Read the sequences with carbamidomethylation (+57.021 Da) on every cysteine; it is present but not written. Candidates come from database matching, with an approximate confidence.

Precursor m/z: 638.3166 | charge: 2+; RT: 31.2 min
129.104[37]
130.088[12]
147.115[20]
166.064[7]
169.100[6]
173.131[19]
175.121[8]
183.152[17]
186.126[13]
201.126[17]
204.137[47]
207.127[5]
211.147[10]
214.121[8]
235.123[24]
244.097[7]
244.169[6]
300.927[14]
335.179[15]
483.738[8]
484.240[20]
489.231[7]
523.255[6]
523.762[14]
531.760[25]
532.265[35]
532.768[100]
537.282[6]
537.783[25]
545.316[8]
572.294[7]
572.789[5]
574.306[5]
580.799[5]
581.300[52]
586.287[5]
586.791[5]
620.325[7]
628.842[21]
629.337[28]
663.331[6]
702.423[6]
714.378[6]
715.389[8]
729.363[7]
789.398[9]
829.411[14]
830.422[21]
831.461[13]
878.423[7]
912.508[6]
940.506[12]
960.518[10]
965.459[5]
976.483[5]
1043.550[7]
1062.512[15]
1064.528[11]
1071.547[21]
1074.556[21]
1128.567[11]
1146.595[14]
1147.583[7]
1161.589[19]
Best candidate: VNPSNTTWSNR [fairly confident, 85%]
Monoisotopic mass: 1274.6004 Da; Precursor error: +14.3 ppm; Explained intensity: 9%; Backbone bonds with an ion: 5 of 10; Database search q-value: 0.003; Organism: Brochothrix thermosphacta; Measured neutral mass: 1274.619 Da; Order not fixed by the main ion series: V1-N2, N5-T6, T7-N10
Annotated peaks:
175.121  y1
663.331  y5
878.423  y7
965.459  y8
1062.512  y9
531.760  y9^2
214.121  b2
186.126  a2

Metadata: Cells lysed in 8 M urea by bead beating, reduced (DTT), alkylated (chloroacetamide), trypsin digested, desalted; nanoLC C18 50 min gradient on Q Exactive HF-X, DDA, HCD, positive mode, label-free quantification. The sample: material: bacterial cells; medium: meat simulation medium; time: exponential growth phase. Digestion was done with trypsin. The instrument was Q Exactive HF-X, and the fragmentation method was HCD.